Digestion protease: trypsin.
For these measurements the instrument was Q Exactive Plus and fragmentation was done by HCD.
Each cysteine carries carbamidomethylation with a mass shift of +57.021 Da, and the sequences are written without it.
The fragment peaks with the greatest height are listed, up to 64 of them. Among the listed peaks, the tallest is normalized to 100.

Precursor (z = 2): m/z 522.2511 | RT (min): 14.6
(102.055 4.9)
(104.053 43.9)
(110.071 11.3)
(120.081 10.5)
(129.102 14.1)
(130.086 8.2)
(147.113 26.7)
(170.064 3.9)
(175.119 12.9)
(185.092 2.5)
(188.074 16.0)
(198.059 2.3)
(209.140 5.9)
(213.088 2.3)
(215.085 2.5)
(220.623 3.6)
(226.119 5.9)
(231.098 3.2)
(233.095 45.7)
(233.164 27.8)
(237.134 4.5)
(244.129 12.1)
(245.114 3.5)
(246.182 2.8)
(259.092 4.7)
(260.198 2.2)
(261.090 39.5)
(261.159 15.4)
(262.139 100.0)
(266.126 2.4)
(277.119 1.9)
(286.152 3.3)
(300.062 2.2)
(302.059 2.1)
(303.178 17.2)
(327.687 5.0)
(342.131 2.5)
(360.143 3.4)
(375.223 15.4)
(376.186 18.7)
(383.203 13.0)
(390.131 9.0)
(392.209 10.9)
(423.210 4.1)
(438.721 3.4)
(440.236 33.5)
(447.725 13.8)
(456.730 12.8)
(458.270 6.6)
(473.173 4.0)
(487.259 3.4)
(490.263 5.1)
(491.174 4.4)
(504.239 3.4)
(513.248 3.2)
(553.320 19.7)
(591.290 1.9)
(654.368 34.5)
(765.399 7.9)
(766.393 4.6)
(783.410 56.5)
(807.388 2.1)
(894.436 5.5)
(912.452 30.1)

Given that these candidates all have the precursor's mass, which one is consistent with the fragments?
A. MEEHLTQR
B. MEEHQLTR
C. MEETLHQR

Answer: C
b and y ions matched in the spectrum: 10 for A, 9 for B and 12 for C.

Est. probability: 99%
Identified fragments: y1 +R 175.12; y2 +Q 303.18; y3 +H 440.24; y4 +L 553.32; y5 +T 654.37; y5++ 327.69; y6 +E 783.41; y6++ 392.21; y7 +E 912.45; y7++ 456.73; b2 +ME 261.09; b3 +E 390.13; y2-NH3 286.15; y3-NH3 423.21; y6-H2O 765.40; y6-H2O++ 383.20; y7-H2O 894.44; y7-H2O++ 447.73; b4-H2O 473.17; a2 233.10; precursor-H2O++ 513.25; internal ET-H2O 213.09; internal ET 231.10; internal EE 259.09; internal HQ 266.13; internal EET-H2O 342.13; internal EET 360.14; imm. E 102.06; imm. M 104.05; imm. H 110.07